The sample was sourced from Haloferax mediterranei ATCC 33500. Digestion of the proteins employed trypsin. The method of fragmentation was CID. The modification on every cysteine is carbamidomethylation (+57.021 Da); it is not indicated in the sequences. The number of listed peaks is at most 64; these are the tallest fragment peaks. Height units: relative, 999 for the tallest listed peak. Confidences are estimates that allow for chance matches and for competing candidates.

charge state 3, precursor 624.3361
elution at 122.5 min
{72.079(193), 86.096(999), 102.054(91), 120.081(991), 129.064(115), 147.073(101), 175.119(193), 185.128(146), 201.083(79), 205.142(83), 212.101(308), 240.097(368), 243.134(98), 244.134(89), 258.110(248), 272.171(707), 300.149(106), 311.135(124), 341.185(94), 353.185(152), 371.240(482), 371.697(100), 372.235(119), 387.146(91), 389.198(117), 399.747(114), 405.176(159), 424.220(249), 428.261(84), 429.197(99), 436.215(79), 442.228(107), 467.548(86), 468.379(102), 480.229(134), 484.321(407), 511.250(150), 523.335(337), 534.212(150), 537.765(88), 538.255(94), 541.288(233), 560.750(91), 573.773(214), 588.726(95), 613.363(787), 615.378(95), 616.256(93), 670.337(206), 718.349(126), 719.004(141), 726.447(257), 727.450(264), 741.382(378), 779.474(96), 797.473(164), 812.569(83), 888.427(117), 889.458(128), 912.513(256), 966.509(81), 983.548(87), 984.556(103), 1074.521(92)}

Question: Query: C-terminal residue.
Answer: Arginine [R].

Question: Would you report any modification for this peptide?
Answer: No.

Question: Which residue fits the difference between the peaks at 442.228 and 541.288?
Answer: That is a gap of 99.060, so it matches valine (V) (residue mass 99.068).

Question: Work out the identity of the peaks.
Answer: {"175.119": "y1 +R", "272.171": "y2 +P", "371.240": "y3 +V", "484.321": "y4 +L", "613.363": "y5 +E", "726.447": "y6 +L", "797.473": "y7 +A", "912.513": "y8 +D", "983.548": "y9 +A", "258.110": "b2 +EQ", "442.228": "b4 +LA", "541.288": "b5 +V", "670.337": "b6 +E", "741.382": "b7 +A", "1074.521": "b10 +FAD", "779.474": "y7-H2O", "966.509": "y9-NH3", "240.097": "b2-H2O", "353.185": "b3-H2O", "424.220": "b4-H2O", "102.054": "a1", "185.128": "int. LA", "243.134": "int. LE", "405.176": "int. AFAD", "429.197": "int. DALE", "72.079": "imm(V)", "86.096": "imm(L/I)", "120.081": "imm(F)", "984.556": "y9 isotope"}

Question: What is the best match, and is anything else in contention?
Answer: EQLAVEAFADALELVPR
Confidence: near certain
Next best: none in contention

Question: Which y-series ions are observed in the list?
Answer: y1, y2, y3, y4, y5, y6, y7, y8 and y9.